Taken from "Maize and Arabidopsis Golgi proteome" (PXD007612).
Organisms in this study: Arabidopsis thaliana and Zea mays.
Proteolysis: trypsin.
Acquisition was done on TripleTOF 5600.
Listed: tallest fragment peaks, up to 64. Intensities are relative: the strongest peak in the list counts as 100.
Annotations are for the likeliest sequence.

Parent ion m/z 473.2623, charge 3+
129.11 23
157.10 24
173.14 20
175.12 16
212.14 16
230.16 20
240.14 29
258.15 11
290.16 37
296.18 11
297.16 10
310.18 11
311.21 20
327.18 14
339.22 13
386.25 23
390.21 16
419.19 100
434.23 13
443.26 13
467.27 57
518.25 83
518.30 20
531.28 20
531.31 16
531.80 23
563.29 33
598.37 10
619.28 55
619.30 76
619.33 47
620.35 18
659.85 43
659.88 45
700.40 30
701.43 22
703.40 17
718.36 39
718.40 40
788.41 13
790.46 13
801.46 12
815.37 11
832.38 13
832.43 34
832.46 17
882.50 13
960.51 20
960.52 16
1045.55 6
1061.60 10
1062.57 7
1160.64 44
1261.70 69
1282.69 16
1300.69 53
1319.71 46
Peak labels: 157.10 = b2, 175.12 = y1, 230.16 = a3, 240.14 = b3-H2O, 258.15 = b3, 290.16 = y2, 419.19 = y3, 467.27 = precursor-H2O+++, 518.25 = y4, 531.28 = y9++, 619.30 = y5, 659.85 = y12++, 700.40 = b7, 718.36 = y6, 815.37 = y7-NH3, 832.43 = y7, 882.50 = b9-H2O, 960.51 = y8, 1061.60 = y9, 1160.64 = y10, 1261.70 = y11, 1300.69 = y12-H2O
Top candidate: VGTVTKNVTVEDR
Confidence in the match: 0.99
PTMs: none | Monoisotopic mass: 1416.7573 Da | Precursor error: +5.5 ppm | Intensity explained: 54% | Residues whose order the peaks leave open: none